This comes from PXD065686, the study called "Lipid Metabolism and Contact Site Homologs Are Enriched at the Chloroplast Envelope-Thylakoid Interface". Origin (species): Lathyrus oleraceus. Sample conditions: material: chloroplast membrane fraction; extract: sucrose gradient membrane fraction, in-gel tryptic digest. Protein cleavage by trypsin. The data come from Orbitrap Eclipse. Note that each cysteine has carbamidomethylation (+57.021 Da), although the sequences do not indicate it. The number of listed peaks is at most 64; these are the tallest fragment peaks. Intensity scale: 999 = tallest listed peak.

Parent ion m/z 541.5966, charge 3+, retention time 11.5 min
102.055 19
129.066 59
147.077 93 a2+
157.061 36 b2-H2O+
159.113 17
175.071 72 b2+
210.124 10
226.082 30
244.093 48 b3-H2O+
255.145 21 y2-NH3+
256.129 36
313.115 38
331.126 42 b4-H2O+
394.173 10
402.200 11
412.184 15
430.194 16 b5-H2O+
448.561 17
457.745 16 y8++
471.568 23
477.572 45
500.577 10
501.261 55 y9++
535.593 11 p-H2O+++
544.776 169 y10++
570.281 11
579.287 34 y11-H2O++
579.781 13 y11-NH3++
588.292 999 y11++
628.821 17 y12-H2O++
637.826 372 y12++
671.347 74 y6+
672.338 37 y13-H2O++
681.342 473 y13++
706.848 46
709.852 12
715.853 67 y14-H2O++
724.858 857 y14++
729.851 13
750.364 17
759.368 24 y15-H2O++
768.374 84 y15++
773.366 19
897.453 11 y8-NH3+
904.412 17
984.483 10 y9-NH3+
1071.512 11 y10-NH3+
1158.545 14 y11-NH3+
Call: SSSSVSSSSRPSSQPR
How sure: 0.99
Close rivals: -
Modifications: none
Precursor mass error: +1.5 ppm
Cleavages seen: 9 of 15
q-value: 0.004
Observed mass: 1621.768 Da
Specificity: one end was not made by the enzyme
Order not fixed by the main ion series: S9-R10, P11-R16